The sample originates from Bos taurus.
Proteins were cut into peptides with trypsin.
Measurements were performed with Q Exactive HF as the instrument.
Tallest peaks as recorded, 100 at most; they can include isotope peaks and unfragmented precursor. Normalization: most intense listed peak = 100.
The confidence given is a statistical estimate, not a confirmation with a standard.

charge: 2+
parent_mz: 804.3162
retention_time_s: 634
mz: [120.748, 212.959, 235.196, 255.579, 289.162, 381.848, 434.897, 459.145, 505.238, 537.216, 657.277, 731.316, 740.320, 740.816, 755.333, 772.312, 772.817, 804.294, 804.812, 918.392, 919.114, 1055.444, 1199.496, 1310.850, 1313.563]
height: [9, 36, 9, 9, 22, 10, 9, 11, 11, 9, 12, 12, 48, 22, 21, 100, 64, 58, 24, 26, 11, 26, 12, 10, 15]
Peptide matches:
#1 M[Oxidation]M[Oxidation]NGSHYSYSENR (0.99)
Modified residues: oxidation on M1 and oxidation on M2 | Molecular formula: C64H94N20O25S2 | Mass error: +2.4 ppm | Bond coverage: 7 of 12 | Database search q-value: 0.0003 | Source protein: Parkinson disease protein 7 homolog (PARK7, Q5E946)
Fragment assignments:
  289.162 y2
  505.238 y4
  657.277 y11++
  755.333 y6
  772.312 precursor-CH4SO++
  772.817 precursor-CH4SO++ M+1
  918.392 y7
  1055.444 y8
  1199.496 y10
  1313.563 y11